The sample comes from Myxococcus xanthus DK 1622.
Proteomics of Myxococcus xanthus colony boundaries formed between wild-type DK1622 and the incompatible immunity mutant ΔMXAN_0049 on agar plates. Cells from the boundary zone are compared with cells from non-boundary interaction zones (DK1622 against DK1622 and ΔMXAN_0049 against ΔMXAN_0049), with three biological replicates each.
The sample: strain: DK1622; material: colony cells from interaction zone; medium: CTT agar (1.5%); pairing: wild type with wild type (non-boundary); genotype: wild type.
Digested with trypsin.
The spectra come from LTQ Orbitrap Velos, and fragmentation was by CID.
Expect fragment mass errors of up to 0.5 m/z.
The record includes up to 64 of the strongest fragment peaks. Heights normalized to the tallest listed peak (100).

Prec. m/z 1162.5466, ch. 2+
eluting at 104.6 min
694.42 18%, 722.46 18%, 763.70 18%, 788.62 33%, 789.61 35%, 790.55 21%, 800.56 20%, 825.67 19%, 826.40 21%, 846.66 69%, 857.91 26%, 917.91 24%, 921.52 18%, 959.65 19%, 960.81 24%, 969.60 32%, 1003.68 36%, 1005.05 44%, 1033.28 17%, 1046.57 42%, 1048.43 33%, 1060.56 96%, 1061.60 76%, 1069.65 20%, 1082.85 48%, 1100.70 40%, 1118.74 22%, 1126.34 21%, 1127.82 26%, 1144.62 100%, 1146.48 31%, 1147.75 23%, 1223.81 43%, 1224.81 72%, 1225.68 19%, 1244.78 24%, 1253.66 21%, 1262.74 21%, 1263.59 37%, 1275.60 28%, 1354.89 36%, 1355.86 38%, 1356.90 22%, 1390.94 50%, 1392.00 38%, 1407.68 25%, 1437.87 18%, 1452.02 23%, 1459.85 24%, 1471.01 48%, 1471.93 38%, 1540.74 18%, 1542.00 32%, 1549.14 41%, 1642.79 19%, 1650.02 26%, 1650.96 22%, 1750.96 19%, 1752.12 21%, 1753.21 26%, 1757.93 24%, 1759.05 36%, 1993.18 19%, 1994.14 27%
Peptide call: AIADTTTTSADQTSLGSLDTEPK via the M+1 peak
Match confidence: 90%
PTMs: none | Elemental formula: C95H159N25O42 | Theoretical neutral mass: 2322.1074 Da | Precursor neutral mass: 2323.079 Da (M+1 peak) | Order taken from the database: A1-T6, S9-A10, S17-K23
What each peak is: y7 789.61; y8 846.66; y9 959.65; y10 1046.57; y11 1147.75; y12 1275.60; y13 1390.94; y15 1549.14; y16 1650.02; y16^2+ 825.67; y17 1750.96; b11 1048.43; b15-H2O 1459.85; y7 iso1 790.55; y13 iso1 1392.00; y16 iso1 1650.96; y17 iso1 1752.12